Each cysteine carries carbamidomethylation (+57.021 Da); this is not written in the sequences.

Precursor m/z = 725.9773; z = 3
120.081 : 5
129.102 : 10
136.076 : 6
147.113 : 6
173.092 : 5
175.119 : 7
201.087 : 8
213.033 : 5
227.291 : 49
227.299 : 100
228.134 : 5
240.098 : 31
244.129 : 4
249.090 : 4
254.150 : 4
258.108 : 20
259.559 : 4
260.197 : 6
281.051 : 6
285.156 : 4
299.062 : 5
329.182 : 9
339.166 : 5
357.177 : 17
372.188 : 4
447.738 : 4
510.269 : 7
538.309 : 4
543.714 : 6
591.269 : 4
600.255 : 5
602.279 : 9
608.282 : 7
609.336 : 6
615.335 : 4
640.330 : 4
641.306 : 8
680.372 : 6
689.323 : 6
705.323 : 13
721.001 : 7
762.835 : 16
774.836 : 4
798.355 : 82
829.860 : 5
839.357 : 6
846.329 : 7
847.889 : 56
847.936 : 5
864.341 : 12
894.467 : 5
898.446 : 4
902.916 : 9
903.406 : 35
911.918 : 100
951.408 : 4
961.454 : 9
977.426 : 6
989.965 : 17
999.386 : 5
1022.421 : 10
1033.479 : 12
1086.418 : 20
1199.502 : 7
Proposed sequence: M(+15.99)TVDESGQLISCSM(+15.99)DDTVR (strong, 90%)
Modified residues: oxidation on M1 and oxidation on M14
Theoretical neutral mass: 2174.9130 Da
Explained intensity: 11%
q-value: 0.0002
Organism: Homo sapiens
Stretches of unproven order: M1-T2, V3-Q8, S13-V18
What each peak is: 175.119 y1, 839.357 y7, 999.386 y8, 1086.418 y9, 543.714 y9(2+), 1199.502 y10, 600.255 y10(2+), 249.090 b2, 864.341 b8, 977.426 b9, 1022.421 y9-CH4SO, 846.329 b8-H2O

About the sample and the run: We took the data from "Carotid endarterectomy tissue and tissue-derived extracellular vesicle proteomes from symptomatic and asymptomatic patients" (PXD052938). The sample was obtained from Homo sapiens. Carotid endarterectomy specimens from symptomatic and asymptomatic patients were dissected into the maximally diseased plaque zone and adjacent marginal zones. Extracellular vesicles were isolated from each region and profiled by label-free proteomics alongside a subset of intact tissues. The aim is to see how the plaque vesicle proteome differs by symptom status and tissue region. Cleaved with trypsin. Fragmentation: HCD; instrument: Orbitrap Exploris 480.